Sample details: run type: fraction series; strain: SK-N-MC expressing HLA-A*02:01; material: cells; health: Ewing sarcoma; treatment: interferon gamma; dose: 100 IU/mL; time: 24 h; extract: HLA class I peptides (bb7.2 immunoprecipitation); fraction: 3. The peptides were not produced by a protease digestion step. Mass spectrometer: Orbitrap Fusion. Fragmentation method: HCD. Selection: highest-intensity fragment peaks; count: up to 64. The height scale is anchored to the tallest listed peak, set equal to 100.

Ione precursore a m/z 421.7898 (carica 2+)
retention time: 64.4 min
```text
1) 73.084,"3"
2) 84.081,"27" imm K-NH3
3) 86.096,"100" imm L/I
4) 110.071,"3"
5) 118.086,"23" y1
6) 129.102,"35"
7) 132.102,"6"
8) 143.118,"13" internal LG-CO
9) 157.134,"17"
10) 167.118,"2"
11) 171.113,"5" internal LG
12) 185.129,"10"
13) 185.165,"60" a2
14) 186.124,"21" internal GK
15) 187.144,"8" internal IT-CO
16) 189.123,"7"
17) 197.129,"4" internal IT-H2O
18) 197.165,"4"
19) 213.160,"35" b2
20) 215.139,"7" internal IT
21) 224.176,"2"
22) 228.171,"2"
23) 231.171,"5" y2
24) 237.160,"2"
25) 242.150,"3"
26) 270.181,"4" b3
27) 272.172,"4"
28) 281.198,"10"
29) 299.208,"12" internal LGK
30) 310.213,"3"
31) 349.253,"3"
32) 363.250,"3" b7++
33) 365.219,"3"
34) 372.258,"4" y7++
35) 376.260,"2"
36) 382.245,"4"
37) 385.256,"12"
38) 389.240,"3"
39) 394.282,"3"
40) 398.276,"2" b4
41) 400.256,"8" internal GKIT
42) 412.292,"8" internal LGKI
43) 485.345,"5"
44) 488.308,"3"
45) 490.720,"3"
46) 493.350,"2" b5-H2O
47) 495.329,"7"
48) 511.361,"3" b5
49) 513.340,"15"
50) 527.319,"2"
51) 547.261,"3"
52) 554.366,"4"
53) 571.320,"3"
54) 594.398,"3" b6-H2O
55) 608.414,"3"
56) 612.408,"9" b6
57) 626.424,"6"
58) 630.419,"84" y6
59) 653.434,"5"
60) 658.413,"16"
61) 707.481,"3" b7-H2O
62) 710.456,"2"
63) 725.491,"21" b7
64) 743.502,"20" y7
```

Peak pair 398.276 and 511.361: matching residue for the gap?
A difference of 113.085 is observed; it matches leucine or isoleucine (L/I), residue mass 113.084.

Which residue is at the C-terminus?
V, that is, valine.

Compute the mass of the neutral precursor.
841.565 Da = 2 × (m/z − 1.00728).

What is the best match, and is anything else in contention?
1. VLGKITLV - 0.99

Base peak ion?
You are looking at imm L/I at m/z 86.096, which corresponds to the immonium ion of leucine or isoleucine.

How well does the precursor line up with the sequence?
The calculated value is m/z 421.7891, and the resulting error is +1.6 ppm.